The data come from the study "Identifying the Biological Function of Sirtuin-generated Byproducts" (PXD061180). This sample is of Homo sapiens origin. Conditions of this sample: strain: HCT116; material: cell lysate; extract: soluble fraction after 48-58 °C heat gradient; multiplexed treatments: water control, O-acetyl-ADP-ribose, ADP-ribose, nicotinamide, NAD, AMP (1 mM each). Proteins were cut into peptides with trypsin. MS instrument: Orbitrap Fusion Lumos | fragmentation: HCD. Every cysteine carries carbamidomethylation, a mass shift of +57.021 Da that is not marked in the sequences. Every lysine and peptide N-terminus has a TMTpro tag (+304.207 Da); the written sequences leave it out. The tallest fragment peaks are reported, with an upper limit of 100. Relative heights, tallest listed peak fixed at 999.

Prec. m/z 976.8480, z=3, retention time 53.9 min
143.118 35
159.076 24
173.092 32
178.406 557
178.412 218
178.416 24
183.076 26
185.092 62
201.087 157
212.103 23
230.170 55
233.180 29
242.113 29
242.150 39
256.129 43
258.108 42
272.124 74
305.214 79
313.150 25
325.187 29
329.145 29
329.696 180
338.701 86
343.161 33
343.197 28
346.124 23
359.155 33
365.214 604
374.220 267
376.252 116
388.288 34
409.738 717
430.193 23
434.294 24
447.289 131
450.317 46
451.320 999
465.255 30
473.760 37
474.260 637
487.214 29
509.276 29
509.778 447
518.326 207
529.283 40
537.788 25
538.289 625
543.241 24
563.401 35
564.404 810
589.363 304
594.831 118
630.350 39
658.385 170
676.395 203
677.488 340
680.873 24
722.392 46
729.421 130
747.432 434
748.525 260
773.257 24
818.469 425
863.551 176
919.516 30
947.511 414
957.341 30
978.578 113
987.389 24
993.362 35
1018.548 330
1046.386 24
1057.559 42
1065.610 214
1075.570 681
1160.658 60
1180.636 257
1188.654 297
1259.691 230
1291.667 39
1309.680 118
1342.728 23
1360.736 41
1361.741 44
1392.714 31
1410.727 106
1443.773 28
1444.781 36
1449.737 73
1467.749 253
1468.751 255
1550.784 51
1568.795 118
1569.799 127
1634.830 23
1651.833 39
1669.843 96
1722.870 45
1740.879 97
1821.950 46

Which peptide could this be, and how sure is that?
AAAASAAEAGIATTGTEDSDDALLK, 99%

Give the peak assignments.
159.076: int AS
173.092: int AT
183.076: int AE-H2O
201.087: int AE
242.150: int AGI
258.108: int EAG
272.124: int AAE
305.214: cleaved tag
329.145: int AEAG
343.161: int AAEA
343.197: int GIAT
346.124: int TED
359.155: int SAAE
376.252: b1+
434.294: y1-NH3+
447.289: b2+
451.320: y1+
518.326: b3+
564.404: y2+
589.363: b4+
658.385: b5-H2O+
676.395: b5+
677.488: y3+
729.421: b6-H2O+
747.432: b6+
748.525: y4+
818.469: b7+
863.551: y5+
919.516: a8+
947.511: b8+
978.578: y6+
1018.548: b9+
1057.559: b10-H2O+
1065.610: y7+
1075.570: b10+
1160.658: a11+
1180.636: y8+
1188.654: b11+
1259.691: b12+
1291.667: y9-H2O+
1309.680: y9+
1342.728: b13-H2O+
1360.736: b13+
1361.741: b13+ iso1
1392.714: y10-H2O+
1410.727: y10+
1443.773: b14-H2O+
1444.781: b14-H2O+ iso1
1449.737: y11-H2O+
1467.749: y11+
1468.751: y11+ iso1
1550.784: y12-H2O+
1568.795: y12+
1569.799: y12+ iso1
1651.833: y13-H2O+
1669.843: y13+
1722.870: y14-H2O+
1740.879: y14+

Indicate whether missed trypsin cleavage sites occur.
None.

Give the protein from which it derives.
Putative PIP5K1A and PSMD4-like protein (PIPSL, A2A3N6), residues 723 to 747 (not unique: other genes encoding it, 1).

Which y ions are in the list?
y1, y2, y3, y4, y5, y6, y7, y8, y9, y10, y11, y12, y13 and y14.

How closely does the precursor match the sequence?
Calculated m/z 976.8480 implies an error of 0.0 ppm.